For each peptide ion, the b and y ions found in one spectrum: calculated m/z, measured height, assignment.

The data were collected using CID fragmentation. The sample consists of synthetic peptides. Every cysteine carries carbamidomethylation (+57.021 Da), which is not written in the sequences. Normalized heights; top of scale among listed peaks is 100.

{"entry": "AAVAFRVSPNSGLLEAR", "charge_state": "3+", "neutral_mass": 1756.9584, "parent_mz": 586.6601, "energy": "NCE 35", "ions": [[175.119,1,"y1"],[188.103,1,"y3^2"],[242.150,11,"b3"],[246.156,4,"y2"],[301.187,1,"y5^2"],[308.682,1,"b6^2"],[313.187,6,"b4"],[329.698,1,"y6^2"],[358.216,1,"b7^2"],[373.214,2,"y7^2"],[375.199,10,"y3"],[401.732,14,"b8^2"],[430.235,1,"y8^2"],[450.259,2,"b9^2"],[460.255,3,"b5"],[478.762,35,"y9^2"],[488.283,26,"y4"],[507.280,8,"b10^2"],[522.278,15,"y10^2"],[550.796,11,"b11^2"],[571.812,6,"y11^2"],[579.307,6,"b12^2"],[601.367,7,"y5"],[616.357,4,"b6"],[635.849,19,"b13^2"],[649.862,7,"y12^2"],[658.388,14,"y6"],[692.391,9,"b14^2"],[715.425,10,"b7"],[723.397,42,"y13^2"],[745.420,10,"y7"],[756.912,2,"b15^2"],[758.915,100,"y14^2"],[792.431,1,"b16^2"],[802.457,27,"b8"],[808.449,43,"y15^2"],[843.968,1,"y16^2"],[859.463,2,"y8"],[899.510,1,"b9"],[956.516,12,"y9"],[1013.553,2,"b10"],[1043.548,1,"y10"],[1100.585,1,"b11"],[1142.616,1,"y11"],[1157.606,1,"b12"],[1270.690,1,"b13"]]}

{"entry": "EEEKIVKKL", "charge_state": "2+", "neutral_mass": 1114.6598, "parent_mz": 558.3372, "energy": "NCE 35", "ions": [[244.184,1,"y4^2"],[259.092,4,"b2"],[260.197,33,"y2"],[300.726,1,"y5^2"],[364.695,9,"b6^2"],[364.773,9,"y6^2"],[388.135,20,"b3"],[388.292,20,"y3"],[429.295,30,"y7^2"],[487.360,20,"y4"],[492.790,100,"b8^2"],[600.444,17,"y5"],[629.314,7,"b5"],[728.383,29,"b6"],[728.539,29,"y6"],[856.477,20,"b7"],[857.582,15,"y7"],[984.572,4,"b8"],[986.624,1,"y8"]]}

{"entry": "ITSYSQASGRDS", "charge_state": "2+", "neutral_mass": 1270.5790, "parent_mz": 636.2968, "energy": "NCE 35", "ions": [[215.139,16,"b2"],[221.077,2,"y2"],[302.171,2,"b3"],[360.667,1,"y7^2"],[377.178,5,"y3"],[404.183,3,"y8^2"],[434.199,33,"y4"],[465.234,5,"b4"],[485.715,10,"y9^2"],[521.231,78,"y5"],[526.262,8,"b10^2"],[529.231,71,"y10^2"],[552.266,11,"b5"],[579.755,39,"y11^2"],[583.775,51,"b11^2"],[592.269,100,"y6"],[680.325,15,"b6"],[720.327,56,"y7"],[751.362,15,"b7"],[807.359,80,"y8"],[838.394,7,"b8"],[895.416,2,"b9"],[970.422,33,"y9"],[1051.517,6,"b10"],[1057.454,84,"y10"],[1158.502,10,"y11"],[1166.544,1,"b11"]]}

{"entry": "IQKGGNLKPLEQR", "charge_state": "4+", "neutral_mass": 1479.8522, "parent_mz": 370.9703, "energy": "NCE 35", "ions": [[152.092,1,"y2^2"],[175.119,2,"y1"],[214.137,1,"b4^2"],[216.614,1,"y3^2"],[242.150,9,"b2"],[257.489,1,"y6^3"],[280.508,1,"b8^3"],[295.184,1,"y7^3"],[299.669,1,"b6^2"],[303.178,20,"y2"],[312.859,2,"b9^3"],[321.682,23,"y5^2"],[350.554,4,"b10^3"],[352.205,3,"y9^3"],[356.211,4,"b7^2"],[385.730,7,"y6^2"],[393.568,3,"b11^3"],[413.910,80,"y11^3"],[420.259,1,"b8^2"],[432.220,8,"y3"],[442.272,6,"y7^2"],[456.597,100,"y12^3"],[468.785,2,"b9^2"],[484.288,2,"b5"],[499.293,4,"y8^2"],[525.327,2,"b10^2"],[527.804,3,"y9^2"],[545.304,2,"y4"],[556.315,23,"y10^2"],[589.848,1,"b11^2"],[598.331,3,"b6"],[620.362,1,"y11^2"],[642.357,31,"y5"],[653.878,1,"b12^2"],[711.415,1,"b7"],[770.452,1,"y6"],[839.510,1,"b8"],[883.536,1,"y7"]]}